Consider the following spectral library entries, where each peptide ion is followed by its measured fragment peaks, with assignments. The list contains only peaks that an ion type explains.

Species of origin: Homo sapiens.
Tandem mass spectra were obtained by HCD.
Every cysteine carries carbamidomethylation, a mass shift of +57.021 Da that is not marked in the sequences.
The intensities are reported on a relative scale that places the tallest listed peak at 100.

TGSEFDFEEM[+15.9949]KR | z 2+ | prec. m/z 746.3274
{120.082, 9} [F immonium]  {131.082, 9} [a2]
{159.077, 21} [b2]  {175.120, 51} [y1]
{189.088, 12} [int. SE-CO]  {217.083, 18} [int. SE]
{228.099, 23} [b3-H2O]  {246.110, 20} [b3]
{357.142, 50} [b4-H2O]  {450.250, 20} [y3]
{559.255, 21} [y8(2+)]  {579.294, 24} [y4]
{637.250, 24} [b6]  {667.289, 44} [y10(2+)]
{695.809, 25} [y11(2+)]  {708.335, 41} [y5]
{714.325, 71} [prec-CH4SO(2+)]  {714.828, 81} [prec-CH4SO(2+) 13C]
{737.315, 18} [prec-H2O(2+)]  {855.405, 100} [y6]
{906.431, 74} [y7-CH4SO]  {970.434, 81} [y7]
{1053.507, 64} [y8-CH4SO]  {1117.498, 72} [y8]
Posterior probability: 99%